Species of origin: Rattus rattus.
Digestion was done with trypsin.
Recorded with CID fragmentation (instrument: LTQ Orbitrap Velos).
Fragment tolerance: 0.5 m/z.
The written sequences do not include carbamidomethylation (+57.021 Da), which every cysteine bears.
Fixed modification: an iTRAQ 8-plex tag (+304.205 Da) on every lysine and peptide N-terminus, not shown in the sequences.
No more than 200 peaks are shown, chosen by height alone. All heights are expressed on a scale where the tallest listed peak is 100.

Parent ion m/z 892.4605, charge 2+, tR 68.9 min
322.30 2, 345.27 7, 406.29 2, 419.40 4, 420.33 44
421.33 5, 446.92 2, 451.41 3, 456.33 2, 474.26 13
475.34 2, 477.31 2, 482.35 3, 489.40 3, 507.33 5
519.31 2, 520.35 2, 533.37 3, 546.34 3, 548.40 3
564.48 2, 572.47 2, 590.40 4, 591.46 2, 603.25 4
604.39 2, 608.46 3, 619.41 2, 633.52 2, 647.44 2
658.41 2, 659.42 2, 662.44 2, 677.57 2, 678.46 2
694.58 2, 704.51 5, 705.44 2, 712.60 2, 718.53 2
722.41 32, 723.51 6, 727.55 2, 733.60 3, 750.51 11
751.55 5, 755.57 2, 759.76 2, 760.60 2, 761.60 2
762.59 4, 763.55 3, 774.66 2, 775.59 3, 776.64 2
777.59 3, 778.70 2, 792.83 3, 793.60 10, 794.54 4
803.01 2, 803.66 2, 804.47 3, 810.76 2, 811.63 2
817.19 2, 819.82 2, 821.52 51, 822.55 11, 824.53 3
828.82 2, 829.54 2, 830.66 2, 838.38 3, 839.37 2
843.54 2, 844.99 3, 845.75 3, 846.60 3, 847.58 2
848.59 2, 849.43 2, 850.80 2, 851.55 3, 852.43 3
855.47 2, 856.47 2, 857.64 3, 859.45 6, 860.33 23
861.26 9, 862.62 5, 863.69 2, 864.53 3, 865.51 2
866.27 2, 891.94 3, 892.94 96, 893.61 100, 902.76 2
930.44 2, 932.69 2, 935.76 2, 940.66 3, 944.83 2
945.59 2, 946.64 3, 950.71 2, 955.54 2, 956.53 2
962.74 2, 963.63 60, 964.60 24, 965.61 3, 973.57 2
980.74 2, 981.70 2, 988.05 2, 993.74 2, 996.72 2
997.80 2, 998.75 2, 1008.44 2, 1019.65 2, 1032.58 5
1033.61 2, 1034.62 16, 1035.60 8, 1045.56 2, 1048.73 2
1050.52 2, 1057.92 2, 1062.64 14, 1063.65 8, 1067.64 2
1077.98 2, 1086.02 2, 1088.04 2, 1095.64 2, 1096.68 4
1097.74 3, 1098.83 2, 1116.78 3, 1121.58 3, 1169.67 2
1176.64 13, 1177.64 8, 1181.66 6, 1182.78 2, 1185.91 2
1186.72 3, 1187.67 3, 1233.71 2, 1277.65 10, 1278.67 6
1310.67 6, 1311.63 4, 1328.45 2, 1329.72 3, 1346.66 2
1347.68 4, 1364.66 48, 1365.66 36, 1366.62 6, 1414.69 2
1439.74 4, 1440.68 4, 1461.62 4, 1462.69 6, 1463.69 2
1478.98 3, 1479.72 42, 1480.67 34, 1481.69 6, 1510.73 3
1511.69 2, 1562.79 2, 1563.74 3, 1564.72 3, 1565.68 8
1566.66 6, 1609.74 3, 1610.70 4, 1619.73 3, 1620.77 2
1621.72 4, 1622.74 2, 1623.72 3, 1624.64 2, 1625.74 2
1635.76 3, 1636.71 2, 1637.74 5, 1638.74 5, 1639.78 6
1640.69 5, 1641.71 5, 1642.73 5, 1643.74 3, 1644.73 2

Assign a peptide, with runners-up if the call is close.
DSTNVAAAFEEAVR, 0.99

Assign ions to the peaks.
y9 or b7 963.63, y7 or b5 821.52, y13 1364.66, b1 420.33, y13 isotope 1365.66, b4 722.41, b8 1034.62, y10 1062.64, y4 474.26, y11 1176.64, y6 750.51, y12 1277.65, a5 793.60, y11 isotope 1177.64, y10 isotope 1063.65, b8 isotope 1035.60, y3 345.27, y12 isotope 1278.67, b4 isotope 723.51, b9 1181.66, b10 1310.67, b1 isotope 421.33, b2 507.33, y6 isotope 751.55, b4-18 704.51, b11 1439.74, b11 isotope 1440.68, b3-18 590.40, b10 isotope 1311.63, b12 1510.73, b3 608.46, a6 864.53, b2-18 489.40, b9 isotope 1182.78, y4 isotope 475.34, b12 isotope 1511.69, b3-18 isotope 591.46, y4-18 456.33

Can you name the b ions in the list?
b1, b2, b3, b4, b8, b9, b10, b11 and b12.

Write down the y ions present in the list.
y3, y4, y6, y10, y11, y12 and y13.

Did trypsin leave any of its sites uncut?
No.

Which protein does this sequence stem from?
Ras-related protein Rab-9A (Rab9a, Q99P75, Rattus norvegicus), residues 157 to 170.